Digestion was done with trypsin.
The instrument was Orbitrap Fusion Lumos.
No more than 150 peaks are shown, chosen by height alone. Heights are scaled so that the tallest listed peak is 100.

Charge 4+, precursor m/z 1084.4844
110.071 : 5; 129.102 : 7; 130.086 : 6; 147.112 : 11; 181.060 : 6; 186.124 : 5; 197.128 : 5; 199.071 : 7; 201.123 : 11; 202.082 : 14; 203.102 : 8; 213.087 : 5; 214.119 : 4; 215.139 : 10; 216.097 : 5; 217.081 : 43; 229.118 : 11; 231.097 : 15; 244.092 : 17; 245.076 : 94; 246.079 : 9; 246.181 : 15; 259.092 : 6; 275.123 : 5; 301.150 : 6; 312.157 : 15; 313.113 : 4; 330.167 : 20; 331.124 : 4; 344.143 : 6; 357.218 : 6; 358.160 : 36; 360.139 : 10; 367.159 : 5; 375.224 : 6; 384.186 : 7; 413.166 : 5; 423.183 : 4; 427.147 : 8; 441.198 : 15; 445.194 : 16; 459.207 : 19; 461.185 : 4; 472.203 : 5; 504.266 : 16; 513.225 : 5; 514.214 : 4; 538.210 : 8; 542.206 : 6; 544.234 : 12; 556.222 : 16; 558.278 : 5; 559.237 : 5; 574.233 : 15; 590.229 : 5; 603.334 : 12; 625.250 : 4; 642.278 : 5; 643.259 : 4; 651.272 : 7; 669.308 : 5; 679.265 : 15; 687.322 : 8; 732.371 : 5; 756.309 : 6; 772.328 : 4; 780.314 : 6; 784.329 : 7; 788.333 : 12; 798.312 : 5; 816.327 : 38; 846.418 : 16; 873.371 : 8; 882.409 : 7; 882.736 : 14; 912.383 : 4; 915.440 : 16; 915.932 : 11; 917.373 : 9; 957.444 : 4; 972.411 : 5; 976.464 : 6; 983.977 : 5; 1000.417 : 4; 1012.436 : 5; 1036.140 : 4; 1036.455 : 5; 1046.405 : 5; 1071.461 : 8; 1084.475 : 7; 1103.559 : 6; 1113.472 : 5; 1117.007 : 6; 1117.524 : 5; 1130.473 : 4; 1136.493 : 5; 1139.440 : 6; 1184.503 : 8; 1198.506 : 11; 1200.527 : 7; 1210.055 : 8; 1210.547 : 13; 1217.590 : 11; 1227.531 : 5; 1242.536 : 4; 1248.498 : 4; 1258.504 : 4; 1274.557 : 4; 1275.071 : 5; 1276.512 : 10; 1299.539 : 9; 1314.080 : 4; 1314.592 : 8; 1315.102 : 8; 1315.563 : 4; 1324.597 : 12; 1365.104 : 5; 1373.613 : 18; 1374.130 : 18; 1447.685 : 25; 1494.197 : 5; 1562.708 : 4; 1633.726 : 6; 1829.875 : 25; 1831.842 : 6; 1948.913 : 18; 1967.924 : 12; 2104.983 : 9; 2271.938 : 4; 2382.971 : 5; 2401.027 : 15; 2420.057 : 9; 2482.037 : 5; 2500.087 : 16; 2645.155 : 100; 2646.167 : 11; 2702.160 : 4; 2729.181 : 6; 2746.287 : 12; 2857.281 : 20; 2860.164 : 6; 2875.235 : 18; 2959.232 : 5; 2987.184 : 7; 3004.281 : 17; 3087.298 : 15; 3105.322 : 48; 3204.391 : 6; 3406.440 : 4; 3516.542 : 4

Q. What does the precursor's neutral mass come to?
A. 4333.908 Da, obtained as 4 × (m/z − 1.00728).

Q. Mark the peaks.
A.
147.112: y1
246.181: y2
375.224: y3
504.266: y4
603.334: y5
732.371: y6
846.418: y7
1103.559: y9
1217.590: y10
1447.685: y12
1562.708: y13
1633.726: y14
1829.875: y16
915.440: y16++
983.977: y17++
1117.007: y19++
1210.055: y21++
1274.557: y22++
2645.155: y23
882.409: y23+++
2746.287: y24
1373.613: y24++
2875.235: y25
3004.281: y26
3105.322: y27
3204.391: y28
245.076: b2
358.160: b3
459.207: b4
574.233: b5
687.322: b6
2702.160: b24
129.102: y1-H2O
130.086: y1-NH3
357.218: y3-H2O
957.444: y8-H2O
1948.913: y17-H2O
1314.080: y23-H2O++
2729.181: y24-NH3
1365.104: y24-NH3++
2857.281: y25-H2O
3087.298: y27-H2O
3516.542: y31-NH3
441.198: b4-H2O
556.222: b5-H2O
669.308: b6-H2O
784.329: b7-H2O
912.383: b8-H2O
1000.417: b9-NH3
1113.472: b10-H2O
1314.592: b12-NH3
217.081: a2
330.167: a3
1084.475: precursor++++
186.124: NV-CO internal
197.128: PV internal
201.123: VT internal
202.082: SN internal
203.102: TE-CO internal
213.087: TE-H2O internal
214.119: NV internal
215.139: LT internal
216.097: QS internal
229.118: DL internal
231.097: TE internal
244.092: DQ internal
259.092: EE internal
275.123: HH internal
301.150: SNV internal
313.113: DQS-H2O internal
331.124: DQS internal
344.143: DLD internal
360.139: TEE internal
413.166: PEGE internal
445.194: TDLD internal
461.185: TEET internal
472.203: DLDQ internal
542.206: PEGEE internal
679.265: PEGEEH internal
110.071: imm(H)
246.079: b2 M+1
1210.547: y21++ M+1
2646.167: y23 M+1

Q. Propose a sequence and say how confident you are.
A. {"DELTDLDQSNVTEETPEGEEHHPVADTENKENEVEEVK": 0.99}

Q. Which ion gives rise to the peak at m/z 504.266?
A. What appears at m/z 504.266 is y4, namely the last 4 residues (EEVK), charge 1+.

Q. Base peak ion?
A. The peak at m/z 2645.155 comes from y23, that is, the last 23 residues (PEGEEHHPVADTENKENEVEEVK), charge 1+.

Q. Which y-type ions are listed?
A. y1, y2, y3, y4, y5, y6, y7, y9, y10, y12, y13, y14, y16, y17, y19, y21, y22, y23, y24, y25, y26, y27 and y28.